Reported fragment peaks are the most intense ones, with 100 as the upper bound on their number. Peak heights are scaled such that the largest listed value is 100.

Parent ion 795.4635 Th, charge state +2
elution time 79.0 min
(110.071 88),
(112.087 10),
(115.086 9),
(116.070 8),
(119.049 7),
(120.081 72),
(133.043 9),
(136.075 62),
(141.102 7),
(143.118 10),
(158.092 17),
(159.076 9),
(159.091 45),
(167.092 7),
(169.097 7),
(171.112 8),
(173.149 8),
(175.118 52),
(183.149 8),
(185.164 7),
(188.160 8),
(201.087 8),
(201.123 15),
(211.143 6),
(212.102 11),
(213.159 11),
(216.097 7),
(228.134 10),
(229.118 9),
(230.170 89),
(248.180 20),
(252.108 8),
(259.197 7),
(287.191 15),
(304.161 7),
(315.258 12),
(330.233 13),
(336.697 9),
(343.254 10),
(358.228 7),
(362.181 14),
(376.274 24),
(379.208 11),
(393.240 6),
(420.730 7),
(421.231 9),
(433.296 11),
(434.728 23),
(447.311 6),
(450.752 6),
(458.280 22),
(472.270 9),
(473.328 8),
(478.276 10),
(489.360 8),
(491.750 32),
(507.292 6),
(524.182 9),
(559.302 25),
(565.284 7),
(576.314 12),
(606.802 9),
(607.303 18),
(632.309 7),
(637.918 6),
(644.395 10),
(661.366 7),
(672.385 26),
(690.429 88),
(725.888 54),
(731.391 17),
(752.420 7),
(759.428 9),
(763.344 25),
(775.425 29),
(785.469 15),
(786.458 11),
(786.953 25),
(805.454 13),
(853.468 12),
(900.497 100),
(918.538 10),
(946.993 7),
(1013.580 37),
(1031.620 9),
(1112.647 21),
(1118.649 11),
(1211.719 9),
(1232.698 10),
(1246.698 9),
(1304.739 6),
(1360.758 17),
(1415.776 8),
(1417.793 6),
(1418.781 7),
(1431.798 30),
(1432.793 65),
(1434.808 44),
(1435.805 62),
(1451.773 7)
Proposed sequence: [TMT6plex]-GANSLLDLVVFGR
Confidence in the match: high
Modified residues: a TMT 6/10/11-plex tag on the N-terminus; Elemental formula: C69[13C]4H121N18[15N]O20; Precursor error: -1.0 ppm; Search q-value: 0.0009; Organism: Mus musculus; Specificity: one end was not made by the enzyme; Order taken from the database: F11-G12
Annotated peaks: 175.12 y(1); 379.21 y(3); 478.28 y(4); 690.43 y(6); 805.45 y(7); 918.54 y(8); 1031.62 y(9); 1118.65 y(10); 1232.70 y(11); 287.19 b(1); 358.23 b(2); 472.27 b(3); 559.30 b(4); 672.39 b(5); 785.47 b(6); 900.50 b(7); 1013.58 b(8); 1112.65 b(9); 1211.72 b(10); 158.09 y(1)-NH3; 362.18 y(3)-NH3; 259.20 a(1); 330.23 a(2); 644.40 a(5); 786.46 precursor-H2O++; 786.95 precursor-NH3++; 112.09 immonium R-NH3; 120.08 immonium F; 230.17 cleaved tag

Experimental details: The specimen is from Mus musculus. The sample: strain: C57BL/6N; sex: male and female mixed in TMT set. The enzyme used for digestion was trypsin. Run on Orbitrap Exploris 240, fragmented with HCD.